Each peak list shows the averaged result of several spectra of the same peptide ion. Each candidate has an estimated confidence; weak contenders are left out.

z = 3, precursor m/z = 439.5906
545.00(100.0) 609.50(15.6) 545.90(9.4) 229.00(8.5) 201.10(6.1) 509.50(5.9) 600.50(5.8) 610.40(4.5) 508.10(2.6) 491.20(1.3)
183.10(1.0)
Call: VEAGLNVKPYVK - strong
Modified residues: none
Calculated mass: 1315.7500 Da
Intensity explained: 88%
From protein: Cytoplasmic aconitate hydratase (Aco1, Q63270)
Location: 457-468
Order not fixed by the main ion series: G4-K12
Marked peaks:
y9(2+): 509.50
y10(2+): 545.00
y11(2+): 609.50
b2: 229.00
y11-18(2+): 600.50
a2: 201.10

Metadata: The sample was sourced from Rattus norvegicus. The fragmentation method was CID. Expect fragment mass errors of up to 0.5 m/z.